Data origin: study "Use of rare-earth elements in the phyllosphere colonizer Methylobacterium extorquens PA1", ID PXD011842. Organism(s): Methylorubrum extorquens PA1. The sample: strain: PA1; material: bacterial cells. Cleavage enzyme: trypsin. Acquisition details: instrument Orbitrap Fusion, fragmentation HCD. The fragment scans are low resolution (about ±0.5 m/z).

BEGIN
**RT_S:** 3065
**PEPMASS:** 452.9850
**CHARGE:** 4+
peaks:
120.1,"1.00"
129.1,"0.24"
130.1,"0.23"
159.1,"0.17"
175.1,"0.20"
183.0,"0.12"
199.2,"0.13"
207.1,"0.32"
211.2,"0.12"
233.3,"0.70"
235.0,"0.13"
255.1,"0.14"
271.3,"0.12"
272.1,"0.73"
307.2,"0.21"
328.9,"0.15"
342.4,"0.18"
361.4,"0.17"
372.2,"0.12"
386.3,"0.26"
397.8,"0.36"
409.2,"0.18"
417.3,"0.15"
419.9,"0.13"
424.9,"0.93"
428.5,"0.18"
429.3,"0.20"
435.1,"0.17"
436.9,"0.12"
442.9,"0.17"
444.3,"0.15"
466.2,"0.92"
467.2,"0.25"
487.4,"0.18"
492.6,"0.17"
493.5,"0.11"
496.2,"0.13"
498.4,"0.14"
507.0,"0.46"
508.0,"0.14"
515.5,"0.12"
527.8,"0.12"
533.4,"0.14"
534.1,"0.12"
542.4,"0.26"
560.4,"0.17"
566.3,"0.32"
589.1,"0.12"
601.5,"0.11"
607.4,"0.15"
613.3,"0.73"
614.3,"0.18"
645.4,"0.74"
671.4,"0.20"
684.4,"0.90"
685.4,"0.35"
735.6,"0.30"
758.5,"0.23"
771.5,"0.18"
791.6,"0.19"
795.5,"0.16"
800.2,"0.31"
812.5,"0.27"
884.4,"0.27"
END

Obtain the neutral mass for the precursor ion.
Subtract 1.00728 from the m/z and multiply the result by 4: 1807.911 Da.

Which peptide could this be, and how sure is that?
IPEDRWSLQAFGHPR
P(correct): 99%
Not ruled out: none

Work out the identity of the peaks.
120.1 immonium F, 159.1 immonium W, 175.1 y1, 211.2 b2, 272.1 y2, 307.2 y5++, 409.2 y3, 442.9 b7++, 466.2 y4, 467.2 y4 isotope, 507.0 y9++, 566.3 y14+++, 613.3 y5, 614.3 y5 isotope, 684.4 y6, 685.4 y6 isotope, 735.6 y12++, 800.2 y13++, 812.5 y7, 884.4 b7

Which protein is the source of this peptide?
Putative fatty acid synthase multidomain protein (RkpA-like wcbR-like) (TK0001_4078, A0A2N9ATX9), residues 61 to 75; the same sequence is also encoded elsewhere (other genes: 1).

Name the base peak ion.
m/z 120.1 is due to immonium F, that is, the immonium ion of phenylalanine.

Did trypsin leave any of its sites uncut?
Yes, 1: after R5.

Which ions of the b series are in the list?
b2 and b7.